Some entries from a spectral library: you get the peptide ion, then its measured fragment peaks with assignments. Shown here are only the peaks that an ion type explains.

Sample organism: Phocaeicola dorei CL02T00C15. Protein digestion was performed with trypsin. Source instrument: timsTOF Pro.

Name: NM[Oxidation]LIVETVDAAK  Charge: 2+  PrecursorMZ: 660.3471
(262.084 32) = b2 / (311.171 6) = b3-CH4SO / (347.177 6) = a3 / (375.169 39) = b3 / (460.256 9) = a4 / (488.252 25) = b4 / (503.283 10) = y5 / (604.322 22) = y6
(628.344 9) = precursor-CH4SO^2 / (651.839 10) = precursor-NH3^2 / (733.371 55) = y7 / (832.438 100) = y8 / (945.523 35) = y9 / (1058.606 15) = y10 / (1059.608 15) = y10 iso1
How sure: 99%

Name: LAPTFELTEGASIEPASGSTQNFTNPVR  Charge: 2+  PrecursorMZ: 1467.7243
(354.211 14) = y3-NH3 / (371.242 53) = y3 / (468.253 23) = y4-NH3 / (485.285 100) = y4 / (530.292 22) = b5 / (586.334 84) = y5 / (733.408 52) = y6 / (772.428 70) = b7
(847.441 52) = y7 / (873.474 29) = b8 / (975.501 21) = y8 / (1002.512 66) = b9 / (1003.515 71) = b9 iso1 / (1076.557 20) = y9 / (1130.582 60) = b11 / (1217.597 33) = b12
(1220.612 19) = y11 / (1312.691 40) = b13-H2O / (1330.698 23) = b13 / (1459.212 28) = precursor-NH3^2 / (1604.777 28) = y15
How sure: 99%